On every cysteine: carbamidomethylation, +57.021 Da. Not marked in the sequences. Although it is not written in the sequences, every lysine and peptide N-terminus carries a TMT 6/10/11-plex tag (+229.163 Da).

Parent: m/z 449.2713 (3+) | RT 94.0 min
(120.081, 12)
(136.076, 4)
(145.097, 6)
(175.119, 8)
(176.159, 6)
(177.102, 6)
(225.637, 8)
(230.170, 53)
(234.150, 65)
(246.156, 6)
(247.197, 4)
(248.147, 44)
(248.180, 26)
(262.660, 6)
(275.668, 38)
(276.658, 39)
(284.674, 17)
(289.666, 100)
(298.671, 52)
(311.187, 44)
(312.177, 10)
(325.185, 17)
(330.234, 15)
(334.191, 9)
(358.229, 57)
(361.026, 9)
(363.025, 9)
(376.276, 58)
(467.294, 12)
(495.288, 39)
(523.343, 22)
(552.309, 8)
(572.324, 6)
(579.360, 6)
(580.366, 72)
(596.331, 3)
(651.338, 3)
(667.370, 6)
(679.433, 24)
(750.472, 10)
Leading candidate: QHTAVGFK
Estimated confidence: secure
Runners-up: nothing close
Monoisotopic mass: 1344.7920 Da; Intensity explained: 64%; Bonds covered: 7 of 7; Taxon: Homo sapiens; Neutral mass: 1344.792 Da; Termini: one end was not made by the enzyme; Residues whose order the peaks leave open: none
Fragment assignments:
- 289.666: b3-H2O++
- 580.366: y3
- 376.276: y1
- 358.229: b1
- 230.170: tag ion
- 298.671: b3++
- 248.147: b2++
- 495.288: b2
- 679.433: y4
- 523.343: y2
- 325.185: b4-H2O++
- 330.234: a1
- 467.294: a2
- 120.081: F immonium
- 750.472: y5
- 334.191: b4++
- 667.370: b4
- 596.331: b3

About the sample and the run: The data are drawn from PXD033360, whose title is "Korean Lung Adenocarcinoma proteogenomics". organism=Homo sapiens. Enzyme used for proteolysis: trypsin. Peptides were fragmented with HCD and the spectra were recorded on Q Exactive.